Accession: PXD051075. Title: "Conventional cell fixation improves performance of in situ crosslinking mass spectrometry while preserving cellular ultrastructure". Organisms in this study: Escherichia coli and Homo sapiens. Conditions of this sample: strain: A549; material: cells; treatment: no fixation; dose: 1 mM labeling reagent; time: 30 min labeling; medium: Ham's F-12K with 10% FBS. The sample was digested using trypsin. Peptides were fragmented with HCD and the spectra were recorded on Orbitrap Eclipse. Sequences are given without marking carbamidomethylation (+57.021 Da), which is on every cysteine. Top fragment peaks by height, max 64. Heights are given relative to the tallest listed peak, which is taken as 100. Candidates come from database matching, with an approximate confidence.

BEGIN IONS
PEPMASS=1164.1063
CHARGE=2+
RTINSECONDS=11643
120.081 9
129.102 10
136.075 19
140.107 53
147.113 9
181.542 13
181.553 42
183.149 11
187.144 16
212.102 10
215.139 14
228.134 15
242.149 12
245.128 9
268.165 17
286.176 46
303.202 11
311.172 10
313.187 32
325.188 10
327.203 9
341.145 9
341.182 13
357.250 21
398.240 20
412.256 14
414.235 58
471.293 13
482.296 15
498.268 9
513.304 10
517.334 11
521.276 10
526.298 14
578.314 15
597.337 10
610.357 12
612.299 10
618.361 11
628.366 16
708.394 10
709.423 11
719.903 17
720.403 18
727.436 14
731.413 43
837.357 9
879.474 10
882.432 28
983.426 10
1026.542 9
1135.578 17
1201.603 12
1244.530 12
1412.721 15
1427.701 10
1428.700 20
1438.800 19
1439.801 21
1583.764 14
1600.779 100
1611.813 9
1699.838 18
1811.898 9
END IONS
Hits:
#1 TITK[+56.0262]QVPNESFFNFFNPLK [90%]
Precursor error: -0.7 ppm
Intensity explained: 39%
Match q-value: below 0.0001
Protein's organism: Homo sapiens
Neutral mass: 2326.198 Da
Order not fixed by the main ion series: T1-I2, T3-Q5, P7-F11, N13-F14, P17-L18
What each peak is: 147.113 -> y1 | 357.250 -> y3 | 471.293 -> y4 | 618.361 -> y5 | 879.474 -> y7 | 1026.542 -> y8 | 1600.779 -> y13 | 1699.838 -> y14 | 215.139 -> b2 | 628.366 -> b5 | 727.436 -> b6 | 129.102 -> y1-H2O | 1583.764 -> y13-NH3 | 482.296 -> b4-H2O | 610.357 -> b5-H2O | 709.423 -> b6-H2O | 187.144 -> a2 | 311.172 -> int(VPN) | 325.188 -> int(QVP) | 341.145 -> int(PNE) | 412.256 -> int(K[+56.0262]QV) | 414.235 -> int(TK[+56.0262]Q) | 513.304 -> int(TK[+56.0262]QV) | 120.081 -> imm F